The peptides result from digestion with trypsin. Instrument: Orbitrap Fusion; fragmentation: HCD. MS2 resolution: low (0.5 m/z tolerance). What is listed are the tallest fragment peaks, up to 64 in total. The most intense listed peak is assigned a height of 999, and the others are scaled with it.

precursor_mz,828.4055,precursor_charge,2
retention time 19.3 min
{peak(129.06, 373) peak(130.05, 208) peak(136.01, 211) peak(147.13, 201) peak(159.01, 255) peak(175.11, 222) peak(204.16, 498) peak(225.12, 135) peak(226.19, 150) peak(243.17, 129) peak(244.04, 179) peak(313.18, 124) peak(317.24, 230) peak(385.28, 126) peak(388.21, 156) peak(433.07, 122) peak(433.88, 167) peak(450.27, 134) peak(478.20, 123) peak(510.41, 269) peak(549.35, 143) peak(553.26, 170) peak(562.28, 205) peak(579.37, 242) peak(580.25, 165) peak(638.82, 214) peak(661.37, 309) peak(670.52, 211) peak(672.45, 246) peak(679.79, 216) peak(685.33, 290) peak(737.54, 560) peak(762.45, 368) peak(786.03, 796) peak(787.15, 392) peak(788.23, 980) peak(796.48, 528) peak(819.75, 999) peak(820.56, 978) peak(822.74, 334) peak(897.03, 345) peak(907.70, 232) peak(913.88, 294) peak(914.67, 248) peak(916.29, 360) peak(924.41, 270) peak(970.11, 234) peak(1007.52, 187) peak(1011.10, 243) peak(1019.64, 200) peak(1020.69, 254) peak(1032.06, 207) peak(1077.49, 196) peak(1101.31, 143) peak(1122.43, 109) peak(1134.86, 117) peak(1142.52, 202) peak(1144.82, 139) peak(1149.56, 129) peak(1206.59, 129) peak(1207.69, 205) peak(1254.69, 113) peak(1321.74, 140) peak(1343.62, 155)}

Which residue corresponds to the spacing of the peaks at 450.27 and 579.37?
A difference of 129.10 is observed; it matches glutamate (E), residue mass 129.04.

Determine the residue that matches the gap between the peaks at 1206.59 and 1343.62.
The gap is 137.03, which matches histidine (H), residue mass 137.06.

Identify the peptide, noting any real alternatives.
#1 QALHEAVEM[+15.9949]DQAIGK (prob. 99%)

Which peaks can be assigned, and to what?
y1-H2O at 129.06, y1 at 147.13, y2 at 204.16, b3 at 313.18, y3 at 317.24, y4 at 388.21, b4-NH3 at 433.07, b4 at 450.27, b5-NH3 at 562.28, b5 at 579.37, b12 2+ at 670.52, y12 2+ at 672.45, parent-H2O 2+ at 819.75, b9-H2O at 1007.52, y10 at 1077.49, b10-H2O at 1122.43, y11 at 1206.59, y12 at 1343.62

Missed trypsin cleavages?
No missed sites.

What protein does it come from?
Alkaline phosphatase, tissue-nonspecific isozyme (Alpl, P09242), residues 347 to 361 (not unique: other genes encoding it, 1).

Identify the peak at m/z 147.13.
That's y1 at m/z 147.13, in other words the last residue (K), charge 1+.

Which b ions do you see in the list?
b3, b4, b5 and b12.